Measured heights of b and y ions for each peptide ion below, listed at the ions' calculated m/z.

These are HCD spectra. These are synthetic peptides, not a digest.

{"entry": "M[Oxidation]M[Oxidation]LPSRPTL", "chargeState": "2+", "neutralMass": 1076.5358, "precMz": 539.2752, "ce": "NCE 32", "mz_array": [132.10, 233.15, 295.08, 330.20, 335.70, 408.16, 465.76, 486.30, 573.34, 670.39, 783.47, 930.51], "intensity_array": [1, 4, 29, 3, 5, 6, 2, 1, 4, 100, 30, 3], "annotation": ["y(1)", "y(2)", "b(2)", "y(3)", "y(6)^2", "b(3)", "y(8)^2", "y(4)", "y(5)", "y(6)", "y(7)", "y(8)"]}

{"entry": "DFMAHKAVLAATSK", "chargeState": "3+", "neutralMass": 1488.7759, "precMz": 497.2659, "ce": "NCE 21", "mz_array": [147.11, 263.10, 295.68, 401.19, 406.23, 444.78, 450.72, 477.27, 507.27, 513.31, 542.78, 548.83, 590.35, 614.35, 689.42, 760.46, 801.37, 900.44], "intensity_array": [3, 28, 3, 12, 9, 3, 26, 27, 13, 14, 7, 40, 33, 100, 8, 8, 3, 3], "annotation": ["y(1)", "b(2)", "y(6)^2", "b(7)^2", "y(4)", "y(9)^2", "b(8)^2", "y(5)", "b(9)^2", "y(10)^2", "b(10)^2", "y(11)^2", "y(6)", "y(12)^2", "y(7)", "y(8)", "b(7)", "b(8)"]}

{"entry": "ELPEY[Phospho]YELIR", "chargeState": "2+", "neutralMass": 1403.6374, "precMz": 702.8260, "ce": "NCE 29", "mz_array": [175.12, 243.13, 401.29, 581.76, 693.39, 936.42, 1065.47, 1162.52], "intensity_array": [2, 1, 1, 100, 2, 5, 4, 11], "annotation": ["y(1)", "b(2)", "y(3)", "y(8)^2", "y(5)", "y(6)", "y(7)", "y(8)"]}

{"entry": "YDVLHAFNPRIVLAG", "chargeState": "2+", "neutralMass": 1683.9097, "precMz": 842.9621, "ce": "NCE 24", "mz_array": [260.16, 279.10, 378.17, 491.25, 597.84, 607.31, 628.31, 628.41, 654.38, 663.85, 699.35, 703.92, 713.39, 725.47, 761.43, 769.93, 805.45, 839.51, 846.41, 960.46, 986.58, 1057.62, 1194.67, 1307.76], "intensity_array": [3, 12, 44, 10, 100, 3, 49, 2, 34, 11, 51, 57, 50, 39, 9, 81, 74, 34, 21, 29, 64, 81, 55, 7], "annotation": ["y(3)", "b(2)", "b(3)", "b(4)", "y(11)^2", "b(10)^2", "b(5)", "y(6)", "y(12)^2", "b(11)^2", "b(6)", "y(13)^2", "b(12)^2", "y(7)", "y(14)^2", "b(13)^2", "b(14)^2", "y(8)", "b(7)", "b(8)", "y(9)", "y(10)", "y(11)", "y(12)"]}

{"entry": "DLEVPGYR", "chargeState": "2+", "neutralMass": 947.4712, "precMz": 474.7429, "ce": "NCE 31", "mz_array": [175.12, 229.12, 246.63, 358.16, 395.20, 457.23, 492.26, 591.32, 720.37], "intensity_array": [7, 42, 10, 28, 3, 2, 100, 30, 44], "annotation": ["y(1)", "b(2)", "y(4)^2", "b(3)", "y(3)", "b(4)", "y(4)", "y(5)", "y(6)"]}

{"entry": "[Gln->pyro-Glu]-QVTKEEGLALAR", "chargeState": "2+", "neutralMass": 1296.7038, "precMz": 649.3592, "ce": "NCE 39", "mz_array": [175.12, 211.11, 246.16, 312.16, 359.24, 430.28, 440.25, 493.79, 543.36, 569.29, 600.38, 698.34, 729.43, 755.36, 858.47, 868.44, 939.48, 986.56, 1087.61], "intensity_array": [41, 4, 16, 9, 11, 27, 4, 13, 10, 23, 77, 4, 82, 2, 100, 4, 1, 14, 5], "annotation": ["y(1)", "b(2)", "y(2)", "b(3)", "y(3)", "y(4)", "b(4)", "y(9)^2", "y(5)", "b(5)", "y(6)", "b(6)", "y(7)", "b(7)", "y(8)", "b(8)", "b(9)", "y(9)", "y(10)"]}

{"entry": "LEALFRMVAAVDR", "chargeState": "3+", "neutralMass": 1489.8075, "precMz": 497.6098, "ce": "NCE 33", "mz_array": [175.12, 243.13, 290.15, 314.17, 389.21, 459.25, 460.25, 531.29, 532.79, 589.33, 624.85, 630.36, 689.37, 761.40, 861.47], "intensity_array": [14, 15, 1, 4, 2, 2, 4, 9, 12, 14, 100, 3, 48, 4, 2], "annotation": ["y(1)", "b(2)", "y(2)", "b(3)", "y(3)", "y(8)^2", "y(4)", "y(5)", "y(9)^2", "y(10)^2", "y(11)^2", "y(6)", "y(12)^2", "y(7)", "b(7)"]}

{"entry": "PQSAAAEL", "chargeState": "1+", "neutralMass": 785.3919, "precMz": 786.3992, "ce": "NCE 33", "mz_array": [226.12, 261.14, 313.15, 332.18, 384.19, 403.22, 455.22, 474.26, 526.26, 561.29, 655.30, 689.35], "intensity_array": [100, 3, 71, 3, 43, 1, 35, 1, 19, 2, 11, 1], "annotation": ["b(2)", "y(2)", "b(3)", "y(3)", "b(4)", "y(4)", "b(5)", "y(5)", "b(6)", "y(6)", "b(7)", "y(7)"]}

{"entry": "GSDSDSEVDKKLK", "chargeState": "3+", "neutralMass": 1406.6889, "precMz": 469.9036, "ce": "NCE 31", "mz_array": [145.06, 147.11, 258.70, 260.09, 260.20, 347.12, 365.74, 388.29, 430.27, 473.78, 516.39, 531.30, 574.81, 631.41, 632.33, 730.48, 859.52, 946.56, 1061.58], "intensity_array": [37, 39, 4, 8, 13, 5, 6, 14, 4, 33, 22, 45, 46, 23, 100, 19, 7, 7, 5], "annotation": ["b(2)", "y(1)", "y(4)^2", "b(3)", "y(2)", "b(4)", "y(6)^2", "y(3)", "y(7)^2", "y(8)^2", "y(4)", "y(9)^2", "y(10)^2", "y(5)", "y(11)^2", "y(6)", "y(7)", "y(8)", "y(9)"]}

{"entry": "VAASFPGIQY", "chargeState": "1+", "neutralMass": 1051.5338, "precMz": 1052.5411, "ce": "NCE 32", "mz_array": [171.11, 242.15, 310.14, 329.18, 423.22, 476.25, 480.25, 573.30, 577.30, 630.32, 724.37, 743.41], "intensity_array": [5, 10, 17, 4, 3, 5, 1, 1, 100, 2, 8, 2], "annotation": ["b(2)", "b(3)", "y(2)", "b(4)", "y(3)", "b(5)", "y(4)", "b(6)", "y(5)", "b(7)", "y(6)", "b(8)"]}

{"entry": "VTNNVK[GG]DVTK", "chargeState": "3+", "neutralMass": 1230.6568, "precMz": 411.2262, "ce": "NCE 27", "mz_array": [147.11, 201.12, 248.16, 347.23, 352.70, 402.23, 429.21, 459.26, 462.26, 516.28, 528.28, 543.28, 566.80, 704.39, 803.46, 885.44, 917.51], "intensity_array": [38, 33, 41, 24, 6, 6, 36, 25, 73, 33, 11, 13, 66, 100, 34, 10, 49], "annotation": ["y(1)", "b(2)", "y(2)", "y(3)", "y(5)^2", "y(6)^2", "b(4)", "y(7)^2", "y(4)", "y(8)^2", "b(5)", "b(9)^2", "y(9)^2", "y(5)", "y(6)", "b(7)", "y(7)"]}

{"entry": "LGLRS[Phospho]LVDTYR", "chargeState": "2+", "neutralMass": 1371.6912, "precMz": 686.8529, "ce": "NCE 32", "mz_array": [171.11, 175.12, 338.18, 439.23, 440.30, 467.74, 554.26, 601.80, 607.30, 630.31, 653.33, 766.41, 819.45, 933.41, 934.48], "intensity_array": [6, 40, 9, 100, 14, 3, 20, 5, 4, 5, 12, 20, 16, 4, 25], "annotation": ["b(2)", "y(1)", "y(2)", "y(3)", "b(4)", "b(8)^2", "y(4)", "y(9)^2", "b(5)", "y(10)^2", "y(5)", "y(6)", "b(7)", "y(7)", "b(8)"]}

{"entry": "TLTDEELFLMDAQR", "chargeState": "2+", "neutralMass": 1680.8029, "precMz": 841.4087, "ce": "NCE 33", "mz_array": [175.12, 215.14, 303.18, 316.19, 374.21, 431.21, 489.24, 560.26, 620.28, 689.30, 733.37, 802.38, 880.43, 949.45, 993.52, 1122.56, 1251.60, 1366.63, 1467.68], "intensity_array": [27, 77, 10, 12, 82, 9, 43, 11, 65, 9, 76, 5, 100, 2, 53, 30, 19, 20, 33], "annotation": ["y(1)", "b(2)", "y(2)", "b(3)", "y(3)", "b(4)", "y(4)", "b(5)", "y(5)", "b(6)", "y(6)", "b(7)", "y(7)", "b(8)", "y(8)", "y(9)", "y(10)", "y(11)", "y(12)"]}

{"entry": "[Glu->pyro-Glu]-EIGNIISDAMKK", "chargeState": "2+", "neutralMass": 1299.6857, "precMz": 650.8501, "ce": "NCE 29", "mz_array": [147.11, 225.12, 275.21, 282.14, 396.19, 406.25, 453.26, 477.29, 509.27, 510.28, 538.79, 592.31, 622.36, 679.34, 709.39, 792.43, 824.41, 895.45, 905.51, 1076.58], "intensity_array": [12, 7, 14, 2, 55, 6, 4, 16, 100, 23, 18, 11, 15, 87, 2, 94, 2, 3, 20, 2], "annotation": ["y(1)", "b(2)", "y(2)", "b(3)", "b(4)", "y(3)", "y(8)^2", "y(4)", "b(5)", "y(9)^2", "y(10)^2", "y(5)", "b(6)", "y(6)", "b(7)", "y(7)", "b(8)", "b(9)", "y(8)", "y(10)"]}